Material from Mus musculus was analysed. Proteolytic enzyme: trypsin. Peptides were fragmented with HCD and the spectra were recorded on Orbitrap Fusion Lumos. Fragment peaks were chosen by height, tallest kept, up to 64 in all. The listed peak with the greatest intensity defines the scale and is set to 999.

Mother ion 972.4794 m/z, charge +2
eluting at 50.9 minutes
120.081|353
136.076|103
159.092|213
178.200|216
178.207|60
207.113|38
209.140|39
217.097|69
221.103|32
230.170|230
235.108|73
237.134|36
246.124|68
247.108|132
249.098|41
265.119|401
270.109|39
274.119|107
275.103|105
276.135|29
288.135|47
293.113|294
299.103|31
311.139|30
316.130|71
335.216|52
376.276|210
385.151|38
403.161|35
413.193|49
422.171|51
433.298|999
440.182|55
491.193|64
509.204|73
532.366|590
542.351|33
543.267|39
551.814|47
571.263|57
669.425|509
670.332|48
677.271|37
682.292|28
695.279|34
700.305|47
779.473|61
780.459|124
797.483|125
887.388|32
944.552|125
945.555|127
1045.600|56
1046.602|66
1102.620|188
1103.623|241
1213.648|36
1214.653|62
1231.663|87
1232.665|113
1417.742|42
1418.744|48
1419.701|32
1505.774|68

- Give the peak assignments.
  120.081 (imm F), 136.076 (imm Y), 159.092 (imm W), 207.113 (FS-CO internal), 209.140 (HV-CO internal), 217.097 (FS-H2O internal), 230.170 (intact tag), 235.108 (FS internal), 237.134 (HV internal), 246.124 (SW-CO internal), 265.119 (a_2), 274.119 (SW internal), 275.103 (b_2-H2O), 276.135 (FQ internal), 288.135 (WE-CO internal), 293.113 (b_2), 311.139 (YF internal), 316.130 (WE internal), 376.276 (y_1), 385.151 (SWE-H2O internal), 403.161 (SWE internal), 413.193 (FQH internal), 422.171 (b_3-H2O), 433.298 (y_2), 440.182 (b_3), 509.204 (b_4-H2O), 532.366 (y_3), 551.814 (y_8^2), 669.425 (y_4), 695.279 (b_5-H2O), 780.459 (y_5-NH3), 797.483 (y_5), 944.552 (y_6), 945.555 (y_6 iso1), 1045.600 (y_7), 1046.602 (y_7 iso1), 1102.620 (y_8), 1103.623 (y_8 iso1), 1213.648 (y_9-H2O), 1231.663 (y_9), 1232.665 (y_9 iso1), 1417.742 (y_10), 1418.744 (y_10 iso1)

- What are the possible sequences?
  EYFSWEGTFQHVGK(+229.16)
Probability correct: 99%

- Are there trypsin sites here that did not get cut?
  No site was missed.

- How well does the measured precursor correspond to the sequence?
  Calculated m/z: 972.4781; error: +1.3 ppm.

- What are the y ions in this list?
  y1, y2, y3, y4, y5, y6, y7, y8, y9 and y10.